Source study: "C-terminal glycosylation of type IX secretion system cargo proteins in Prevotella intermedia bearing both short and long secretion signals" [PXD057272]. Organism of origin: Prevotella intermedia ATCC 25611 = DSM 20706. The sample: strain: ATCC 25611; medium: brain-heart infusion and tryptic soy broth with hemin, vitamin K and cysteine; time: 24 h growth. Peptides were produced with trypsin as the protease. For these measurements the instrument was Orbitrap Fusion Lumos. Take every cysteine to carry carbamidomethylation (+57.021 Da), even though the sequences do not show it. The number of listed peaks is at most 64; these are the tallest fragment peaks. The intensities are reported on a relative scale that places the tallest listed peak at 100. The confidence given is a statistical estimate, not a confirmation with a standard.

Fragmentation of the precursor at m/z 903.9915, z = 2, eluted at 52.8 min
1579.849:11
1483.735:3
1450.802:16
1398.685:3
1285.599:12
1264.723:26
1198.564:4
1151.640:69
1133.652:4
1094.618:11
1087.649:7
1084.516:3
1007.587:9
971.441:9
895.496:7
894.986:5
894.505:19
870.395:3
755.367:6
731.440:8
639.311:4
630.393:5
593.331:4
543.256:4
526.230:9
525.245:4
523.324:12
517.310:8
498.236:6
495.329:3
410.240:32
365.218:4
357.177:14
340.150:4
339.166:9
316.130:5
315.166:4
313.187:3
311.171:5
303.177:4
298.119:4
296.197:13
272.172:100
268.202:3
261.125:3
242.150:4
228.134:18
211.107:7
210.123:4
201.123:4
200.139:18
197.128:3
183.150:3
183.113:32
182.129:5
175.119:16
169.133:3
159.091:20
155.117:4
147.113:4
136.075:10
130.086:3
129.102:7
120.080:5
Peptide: QVEWLGSLYTITIQR
How sure: 99%
Other possibilities: none in contention
Elemental formula: C83H131N21O24; Calculated monoisotopic mass: 1805.9676 Da; Error: +0.5 ppm; Share of listed intensity explained: 57%; Bonds covered: 12 of 14; Protein match: DUF4738 domain-containing protein (CLI71_12065, A0A2A6ECI3); Species: Prevotella intermedia; Measured neutral mass: 1805.968 Da; Stretches of unproven order: Q1-V2, T12-I13
Marked peaks:
1579.849:11 y13
1483.735:3 ?
1450.802:16 y12
1398.685:3 ?
1285.599:12 ?
1264.723:26 y11
1198.564:4 ?
1151.640:69 y10
1133.652:4 ?
1094.618:11 y9
1087.649:7 ?
1084.516:3 ?
1007.587:9 y8
971.441:9 ?
895.496:7 ?
894.986:5 precursor-H2O 2+
894.505:19 y7
870.395:3 ?
755.367:6 ?
731.440:8 y6
639.311:4 b5-NH3
630.393:5 y5
593.331:4 ?
543.256:4 b4
526.230:9 b4-NH3
525.245:4 b4-H2O
523.324:12 ?
517.310:8 y4
498.236:6 ?
495.329:3 ?
410.240:32 ?
365.218:4 ?
357.177:14 b3
340.150:4 b3-NH3
339.166:9 b3-H2O
316.130:5 EW internal
315.166:4 ?
313.187:3 ?
311.171:5 ?
303.177:4 y2
298.119:4 EW-H2O internal
296.197:13 ?
272.172:100 ?
268.202:3 ?
261.125:3 ?
242.150:4 IQ internal
228.134:18 b2
211.107:7 b2-NH3
210.123:4 b2-H2O
201.123:4 SL internal
200.139:18 a2
197.128:3 ?
183.150:3 ?
183.113:32 SL-H2O internal
182.129:5 ?
175.119:16 y1
169.133:3 ?
159.091:20 imm. W
155.117:4 ?
147.113:4 ?
136.075:10 imm. Y
130.086:3 ?
129.102:7 ?
120.080:5 ?